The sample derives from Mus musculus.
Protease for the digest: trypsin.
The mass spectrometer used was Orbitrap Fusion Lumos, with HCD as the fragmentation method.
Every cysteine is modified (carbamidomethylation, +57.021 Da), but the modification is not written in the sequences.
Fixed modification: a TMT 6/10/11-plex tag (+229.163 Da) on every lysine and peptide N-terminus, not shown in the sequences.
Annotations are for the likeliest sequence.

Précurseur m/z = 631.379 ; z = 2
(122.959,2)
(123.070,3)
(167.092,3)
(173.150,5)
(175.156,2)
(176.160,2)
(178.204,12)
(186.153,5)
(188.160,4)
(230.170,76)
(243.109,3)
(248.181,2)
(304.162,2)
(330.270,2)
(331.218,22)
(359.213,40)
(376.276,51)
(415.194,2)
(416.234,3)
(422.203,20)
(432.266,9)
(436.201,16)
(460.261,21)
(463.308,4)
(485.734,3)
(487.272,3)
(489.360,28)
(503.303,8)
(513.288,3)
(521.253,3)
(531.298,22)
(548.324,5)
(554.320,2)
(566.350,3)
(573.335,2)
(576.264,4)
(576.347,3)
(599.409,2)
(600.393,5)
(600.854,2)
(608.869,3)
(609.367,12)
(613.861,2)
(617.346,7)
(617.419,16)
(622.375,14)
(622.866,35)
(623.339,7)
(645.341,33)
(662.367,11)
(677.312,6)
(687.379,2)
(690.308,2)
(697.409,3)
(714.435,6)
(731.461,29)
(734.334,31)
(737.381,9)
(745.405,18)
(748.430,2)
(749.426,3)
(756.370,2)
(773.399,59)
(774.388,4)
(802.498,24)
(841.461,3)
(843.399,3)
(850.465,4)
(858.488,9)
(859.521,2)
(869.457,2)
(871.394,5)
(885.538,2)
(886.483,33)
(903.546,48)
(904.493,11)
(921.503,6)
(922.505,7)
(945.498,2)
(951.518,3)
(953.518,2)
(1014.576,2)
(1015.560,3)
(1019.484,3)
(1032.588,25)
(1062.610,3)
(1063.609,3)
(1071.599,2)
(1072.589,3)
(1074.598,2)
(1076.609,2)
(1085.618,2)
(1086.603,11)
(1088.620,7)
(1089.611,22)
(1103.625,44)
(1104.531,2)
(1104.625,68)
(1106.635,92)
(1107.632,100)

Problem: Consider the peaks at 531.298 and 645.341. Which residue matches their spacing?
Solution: It works out to 114.043, which fits asparagine (N) (residue mass 114.043).

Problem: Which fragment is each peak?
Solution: 230.170 (whole tag) | 773.399 (b5) | 376.276 (y1) | 903.546 (y6) | 359.213 (b1) | 622.866 (p-NH3++) | 645.341 (b4) | 886.483 (b6) | 731.461 (y4) | 489.360 (y2) | 802.498 (y5) | 331.218 (a1) | 531.298 (b3) | 460.261 (b2) | 745.405 (a5) | 617.419 (y3) | 622.375 (p-H2O++) | 858.488 (a6) | 432.266 (a2) | 503.303 (a3) | 617.346 (a4) | 714.435 (y4-NH3) | 600.393 (y3-NH3) | 513.288 (b3-H2O) | 415.194 (int. TANQ) | 599.409 (y3-H2O) | 885.538 (y6-H2O) | 869.457 (b6-NH3) | 756.370 (b5-NH3)

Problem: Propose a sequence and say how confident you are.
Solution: ETANQLK
Estimated confidence: 99%
Also possible: none
Likely also present: CGETGHVAINCSK [z=3] - 463.308 (y2) | 576.264 (b3) | 623.339 (y3) | 677.312 (b4) | 734.334 (b5) | 737.381 (y4) | 850.465 (y5) | 871.394 (b6) | 921.503 (y6)